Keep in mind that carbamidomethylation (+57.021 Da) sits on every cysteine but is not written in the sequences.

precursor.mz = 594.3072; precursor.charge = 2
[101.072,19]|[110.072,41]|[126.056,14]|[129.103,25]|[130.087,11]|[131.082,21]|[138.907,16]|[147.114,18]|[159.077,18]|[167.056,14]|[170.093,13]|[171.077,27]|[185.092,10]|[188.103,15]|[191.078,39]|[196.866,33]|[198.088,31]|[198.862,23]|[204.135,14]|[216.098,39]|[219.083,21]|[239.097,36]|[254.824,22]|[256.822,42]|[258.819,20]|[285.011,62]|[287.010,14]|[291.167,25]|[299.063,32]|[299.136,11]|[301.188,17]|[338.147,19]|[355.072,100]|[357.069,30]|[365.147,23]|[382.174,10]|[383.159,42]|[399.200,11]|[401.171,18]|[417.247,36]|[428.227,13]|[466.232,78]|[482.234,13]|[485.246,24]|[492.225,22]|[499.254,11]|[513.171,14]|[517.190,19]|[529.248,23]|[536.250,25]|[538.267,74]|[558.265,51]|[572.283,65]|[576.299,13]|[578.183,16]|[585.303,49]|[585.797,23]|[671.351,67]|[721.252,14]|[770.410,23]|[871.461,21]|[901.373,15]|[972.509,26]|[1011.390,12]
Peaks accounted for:
147.114  y1 +K
204.135  y2 +G
291.167  y3 +S
428.227  y4 +H
485.246  y5 +G
572.283  y6 +S
671.351  y7 +V
770.410  y8 +V
871.461  y9 +T
972.509  y10 +T
216.098  b2 +QS
129.103  y1-H2O
130.087  y1-NH3
198.088  b2-H2O
299.136  b3-H2O
401.171  b4-NH3
499.254  b5-H2O
101.072  a1
188.103  a2
585.303  precursor-H2O 2+
585.797  precursor-NH3 2+
110.072  immonium H
Sequence: QSTTVVSGHSGK
Posterior probability: 99%
Modifications: none; Theoretical neutral mass: 1186.5942 Da; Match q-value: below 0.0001; Protein match: NADH:ubiquinone reductase (non-electrogenic) (NDE1, Q5AEC9); Position in protein: 189-200; Species: Candida albicans; Measured neutral mass: 1186.600 Da; Order not fixed by the main ion series: Q1-S2

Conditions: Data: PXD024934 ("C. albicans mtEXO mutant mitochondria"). Sampled organism(s): Candida albicans. Sample details: material: isolated mitochondria; extract: FASP trypsin digest. Cleavage enzyme: trypsin. The mass spectrometer used was LTQ Orbitrap Elite, with HCD as the fragmentation method.